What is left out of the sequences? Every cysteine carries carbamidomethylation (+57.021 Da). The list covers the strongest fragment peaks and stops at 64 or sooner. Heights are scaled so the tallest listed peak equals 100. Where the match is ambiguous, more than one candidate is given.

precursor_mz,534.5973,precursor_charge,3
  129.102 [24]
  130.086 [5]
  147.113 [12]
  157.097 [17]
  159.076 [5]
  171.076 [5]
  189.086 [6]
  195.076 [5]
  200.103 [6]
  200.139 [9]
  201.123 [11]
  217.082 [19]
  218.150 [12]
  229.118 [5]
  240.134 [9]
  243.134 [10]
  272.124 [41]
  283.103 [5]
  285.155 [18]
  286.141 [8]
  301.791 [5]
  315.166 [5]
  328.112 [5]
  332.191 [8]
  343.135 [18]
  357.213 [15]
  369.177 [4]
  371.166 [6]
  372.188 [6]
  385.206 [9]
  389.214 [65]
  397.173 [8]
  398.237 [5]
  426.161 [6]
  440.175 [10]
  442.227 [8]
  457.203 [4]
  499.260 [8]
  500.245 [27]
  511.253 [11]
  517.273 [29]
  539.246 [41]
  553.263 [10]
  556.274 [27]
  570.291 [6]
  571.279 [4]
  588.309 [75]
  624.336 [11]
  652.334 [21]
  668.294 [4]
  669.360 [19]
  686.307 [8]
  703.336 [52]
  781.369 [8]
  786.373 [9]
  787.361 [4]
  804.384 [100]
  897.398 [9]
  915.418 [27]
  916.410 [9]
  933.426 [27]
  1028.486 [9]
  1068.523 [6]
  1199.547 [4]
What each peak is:
* 147.11 = y1
* 218.15 = y2
* 332.19 = y3
* 389.21 = y4
* 517.27 = y5
* 588.31 = y6
* 703.34 = y7
* 804.38 = y8
* 933.43 = y9
* 157.10 = b2
* 272.12 = b3
* 385.21 = b4
* 442.23 = b5
* 556.27 = b6
* 669.36 = b7
* 130.09 = y1-NH3
* 200.14 = y2-H2O
* 201.12 = y2-NH3
* 315.17 = y3-NH3
* 372.19 = y4-NH3
* 500.25 = y5-NH3
* 571.28 = y6-NH3
* 686.31 = y7-NH3
* 786.37 = y8-H2O
* 787.36 = y8-NH3
* 915.42 = y9-H2O
* 539.25 = b6-NH3
* 652.33 = b7-NH3
* 781.37 = b8-NH3
* 129.10 = a2
* 357.21 = a4
* 189.09 = int(TD-CO)
* 200.10 = int(AQ)
* 217.08 = int(TD)
* 229.12 = int(DL)
* 243.13 = int(LE)
* 285.16 = int(LGN)
* 286.14 = int(GDL)
* 371.17 = int(AQGN)
* 398.24 = int(LGNL)
Proposed peptide: VGDLGNLETDAQGNAK - 99%
Modifications: none; Precursor error: +0.5 ppm; Bond coverage: 14 of 15; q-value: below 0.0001; Protein: Superoxide dismutase [Cu-Zn] (SMACR_05035, A0A8S9A5J0); Protein's organism: Sordaria macrospora; Observed mass: 1600.770 Da; Order not fixed by the main ion series: V1-G2

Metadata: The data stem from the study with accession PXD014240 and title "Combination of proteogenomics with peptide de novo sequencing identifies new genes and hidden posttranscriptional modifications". Taxonomy: Sordaria macrospora. Recorded for this sample: strain: R19027 (wild type); genotype: wild type; genome: PRJNA391581; material: mycelium; time: 7 days; medium: BMM liquid medium; method: trypsin digestion, pH 8. Digestion: trypsin.